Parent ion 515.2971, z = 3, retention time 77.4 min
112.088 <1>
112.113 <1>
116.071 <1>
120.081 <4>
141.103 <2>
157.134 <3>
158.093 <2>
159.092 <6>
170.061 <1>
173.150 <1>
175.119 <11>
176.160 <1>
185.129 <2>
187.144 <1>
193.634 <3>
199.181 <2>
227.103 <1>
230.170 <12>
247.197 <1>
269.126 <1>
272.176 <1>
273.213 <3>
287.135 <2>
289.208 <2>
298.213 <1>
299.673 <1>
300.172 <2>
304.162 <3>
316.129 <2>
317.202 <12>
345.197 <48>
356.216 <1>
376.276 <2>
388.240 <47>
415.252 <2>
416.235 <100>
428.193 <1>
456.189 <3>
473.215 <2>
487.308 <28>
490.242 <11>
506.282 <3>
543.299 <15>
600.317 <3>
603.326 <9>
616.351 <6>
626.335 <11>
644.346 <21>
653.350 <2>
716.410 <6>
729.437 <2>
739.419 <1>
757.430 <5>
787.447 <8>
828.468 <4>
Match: (+229.16)-SPETIALIWER
Assignment confidence: very high
Lower-ranked matches: none close
Modifications: a TMT 6/10/11-plex tag on the N-terminus | Molecular formula: C68[13C]4H115N16[15N]O20 | Error: +5.6 ppm | Intensity explained: 36% | Bonds covered: 9 of 10 | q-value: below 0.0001 | Order not shown by the fragments: P2-E3
Explained peaks:
112.088 <1> (immonium R-NH3)
112.113 <1> (none)
116.071 <1> (none)
120.081 <4> (none)
141.103 <2> (none)
157.134 <3> (none)
158.093 <2> (y1-NH3)
159.092 <6> (immonium W)
170.061 <1> (none)
173.150 <1> (none)
175.119 <11> (y1)
176.160 <1> (none)
185.129 <2> (none)
187.144 <1> (none)
193.634 <3> (none)
199.181 <2> (none)
227.103 <1> (none)
230.170 <12> (whole tag)
247.197 <1> (none)
269.126 <1> (none)
272.176 <1> (none)
273.213 <3> (none)
287.135 <2> (y2-NH3)
289.208 <2> (a1)
298.213 <1> (internal IAL)
299.673 <1> (none)
300.172 <2> (none)
304.162 <3> (y2)
316.129 <2> (none)
317.202 <12> (b1)
345.197 <48> (none)
356.216 <1> (none)
376.276 <2> (none)
388.240 <47> (none)
415.252 <2> (none)
416.235 <100> (none)
428.193 <1> (none)
456.189 <3> (none)
473.215 <2> (y3-NH3)
487.308 <28> (none)
490.242 <11> (y3)
506.282 <3> (none)
543.299 <15> (b3)
600.317 <3> (none)
603.326 <9> (y4)
616.351 <6> (a4)
626.335 <11> (b4-H2O)
644.346 <21> (b4)
653.350 <2> (none)
716.410 <6> (y5)
729.437 <2> (a5)
739.419 <1> (b5-H2O)
757.430 <5> (b5)
787.447 <8> (y6)
828.468 <4> (b6)

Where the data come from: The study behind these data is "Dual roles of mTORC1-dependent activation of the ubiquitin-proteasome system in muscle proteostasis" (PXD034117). Origin (species): Mus musculus. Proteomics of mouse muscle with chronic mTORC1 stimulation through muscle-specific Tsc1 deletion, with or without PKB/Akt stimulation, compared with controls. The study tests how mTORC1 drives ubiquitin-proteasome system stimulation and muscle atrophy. Sample details: material: skeletal muscle. The protease used was trypsin. Spectra from Q Exactive HF.